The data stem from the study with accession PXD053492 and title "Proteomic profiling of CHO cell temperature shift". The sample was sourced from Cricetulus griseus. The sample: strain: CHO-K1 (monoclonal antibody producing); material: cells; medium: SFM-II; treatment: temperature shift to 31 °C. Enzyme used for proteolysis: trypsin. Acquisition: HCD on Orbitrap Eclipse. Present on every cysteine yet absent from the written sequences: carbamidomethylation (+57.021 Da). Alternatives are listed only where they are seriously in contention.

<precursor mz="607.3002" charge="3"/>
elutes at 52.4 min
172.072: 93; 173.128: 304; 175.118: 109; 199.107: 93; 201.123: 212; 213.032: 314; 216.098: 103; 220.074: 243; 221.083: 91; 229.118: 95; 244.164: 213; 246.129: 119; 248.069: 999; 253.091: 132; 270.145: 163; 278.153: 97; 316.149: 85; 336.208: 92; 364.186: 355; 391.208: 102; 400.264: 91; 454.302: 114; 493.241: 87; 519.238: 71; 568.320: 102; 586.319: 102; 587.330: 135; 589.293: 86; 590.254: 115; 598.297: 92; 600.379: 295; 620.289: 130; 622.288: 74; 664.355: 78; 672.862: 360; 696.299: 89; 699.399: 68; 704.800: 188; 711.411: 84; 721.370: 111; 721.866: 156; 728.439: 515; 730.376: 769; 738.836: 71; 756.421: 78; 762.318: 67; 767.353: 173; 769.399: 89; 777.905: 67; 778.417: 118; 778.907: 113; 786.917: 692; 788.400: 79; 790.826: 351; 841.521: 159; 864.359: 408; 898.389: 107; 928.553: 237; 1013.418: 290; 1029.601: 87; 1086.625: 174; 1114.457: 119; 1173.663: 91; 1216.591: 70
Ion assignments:
- 244.16: y2 +PK
- 400.26: y3 +R
- 600.38: y5 +SL
- 728.44: y6 +Q
- 841.52: y7 +I
- 928.55: y8 +S
- 1029.60: y9 +T
- 1086.63: y10 +G
- 1173.66: y11 +S
- 587.33: y11(2+)
- 672.86: y13(2+) +GN
- 730.38: y14(2+) +D
- 786.92: y15(2+) +I
- 248.07: b2 +SC
- 711.41: y6-NH3
- 664.36: y13-NH3(2+)
- 721.37: y14-H2O(2+)
- 721.87: y14-NH3(2+)
- 777.91: y15-H2O(2+)
- 220.07: a2
- 172.07: internal-GN
- 216.10: internal-QS
- 229.12: internal-ID
Candidate peptides: {"SCIDGNSGTSIQSLRPK": "99%"}
Mods: only the fixed ones; Monoisotopic mass: 1818.8894 Da; Error: -5.8 ppm; Bond coverage: 12 of 16; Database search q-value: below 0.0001; Neutral mass: 1818.879 Da; Order not fixed by the main ion series: S1-C2, G5-N6, S13-L14, P16-K17
Apparently also in the isolation window: VTDMFTDQEK (2+), giving b2 201.12, b3 316.15, y4 519.24, y5 620.29, y6 767.35, y7 898.39, y8 1013.42